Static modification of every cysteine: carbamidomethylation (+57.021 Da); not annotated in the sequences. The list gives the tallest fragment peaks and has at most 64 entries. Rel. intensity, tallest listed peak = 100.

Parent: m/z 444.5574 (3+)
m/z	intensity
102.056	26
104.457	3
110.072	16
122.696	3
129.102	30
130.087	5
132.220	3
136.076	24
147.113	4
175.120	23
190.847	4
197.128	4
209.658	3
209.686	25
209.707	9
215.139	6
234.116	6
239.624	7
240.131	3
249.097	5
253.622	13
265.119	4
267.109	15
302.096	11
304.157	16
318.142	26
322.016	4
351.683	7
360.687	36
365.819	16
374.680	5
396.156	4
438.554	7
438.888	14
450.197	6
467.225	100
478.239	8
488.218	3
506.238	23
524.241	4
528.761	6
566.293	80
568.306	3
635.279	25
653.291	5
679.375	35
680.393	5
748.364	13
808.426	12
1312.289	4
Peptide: EKEHEIVYER
Estimated confidence: 0.99
Modifications: none
Molecular formula: C58H90N16O20
Theoretical neutral mass: 1330.6517 Da
Share of listed intensity explained: 71%
Bonds covered: 6 of 9
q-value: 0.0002
Neutral mass: 1330.650 Da
Residues the ladder does not order: E1-H4
Fragment matches:
467.225	y3
566.293	y4
679.375	y5
102.056	a1
318.142	b5-H2O++
635.279	b5-H2O
136.076	immonium Y
175.120	y1
506.238	b4-H2O
304.157	y2
110.072	immonium H
267.109	internal-EH
438.888	prec-NH3+++
253.622	b4-H2O++
748.364	b6-H2O
808.426	y6
438.554	prec-H2O+++
234.116	y3++
450.197	y3-NH3
528.761	y8-H2O++
249.097	internal-EH-H2O
653.291	b5
374.680	b6-H2O++
524.241	b4
240.131	b2-H2O

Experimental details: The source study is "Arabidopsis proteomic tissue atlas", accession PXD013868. Source species: Arabidopsis thaliana. The sample: strain: Columbia-0; genotype: wild type. Proteolysis was carried out with trypsin. Setup: Q Exactive HF, HCD.